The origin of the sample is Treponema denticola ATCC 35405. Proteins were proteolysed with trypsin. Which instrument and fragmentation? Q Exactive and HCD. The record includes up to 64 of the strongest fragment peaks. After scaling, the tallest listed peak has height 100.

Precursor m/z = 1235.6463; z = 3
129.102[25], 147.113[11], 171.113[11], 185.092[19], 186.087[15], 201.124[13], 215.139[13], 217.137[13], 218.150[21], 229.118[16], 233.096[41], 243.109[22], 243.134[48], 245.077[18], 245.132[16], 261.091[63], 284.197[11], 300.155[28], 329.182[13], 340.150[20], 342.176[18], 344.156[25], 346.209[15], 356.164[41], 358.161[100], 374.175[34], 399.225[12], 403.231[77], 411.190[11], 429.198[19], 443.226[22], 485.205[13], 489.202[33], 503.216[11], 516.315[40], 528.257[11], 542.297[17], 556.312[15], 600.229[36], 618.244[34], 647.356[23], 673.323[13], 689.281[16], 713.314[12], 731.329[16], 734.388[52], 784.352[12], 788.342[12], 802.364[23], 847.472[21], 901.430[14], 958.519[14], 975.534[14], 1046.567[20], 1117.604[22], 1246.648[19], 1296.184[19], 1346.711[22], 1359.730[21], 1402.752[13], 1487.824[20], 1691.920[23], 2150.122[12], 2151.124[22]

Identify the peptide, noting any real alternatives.
EMLEDIAVLTGGQVVSEELGFKLEAAQISMLGQAK (firm, 99%)

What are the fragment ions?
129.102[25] y1-H2O, 147.113[11] y1, 171.113[11] internal-AV, 185.092[19] ?, 186.087[15] internal-GQ, 201.124[13] y2-NH3, 215.139[13] internal-LT, 217.137[13] internal-ML-CO, 218.150[21] y2, 229.118[16] internal-DI, 233.096[41] a2, 243.109[22] internal-GGQ, 243.134[48] internal-LE, 245.077[18] internal-ED, 245.132[16] internal-ML, 261.091[63] b2, 284.197[11] internal-IAV, 300.155[28] internal-DIA, 329.182[13] y3-NH3, 340.150[20] internal-LED-H2O, 342.176[18] internal-GGQV, 344.156[25] internal-TGGQ, 346.209[15] y3, 356.164[41] b3-H2O, 358.161[100] internal-LED, 374.175[34] b3, 399.225[12] internal-DIAV, 403.231[77] y4, 411.190[11] ?, 429.198[19] internal-EDIA, 443.226[22] ?, 485.205[13] b4-H2O, 489.202[33] internal-MLED, 503.216[11] b4, 516.315[40] y5, 528.257[11] ?, 542.297[17] ?, 556.312[15] ?, 600.229[36] b5-H2O, 618.244[34] b5, 647.356[23] y6, 673.323[13] ?, 689.281[16] ?, 713.314[12] b6-H2O, 731.329[16] b6, 734.388[52] y7, 784.352[12] b7-H2O, 788.342[12] ?, 802.364[23] b7, 847.472[21] y8, 901.430[14] b8, 958.519[14] ?, 975.534[14] y9, 1046.567[20] y10, 1117.604[22] y11, 1246.648[19] y12, 1296.184[19] ?, 1346.711[22] ?, 1359.730[21] y13, 1402.752[13] y27(2+), 1487.824[20] y14, 1691.920[23] y16, 2150.122[12] y20, 2151.124[22] y20 M+1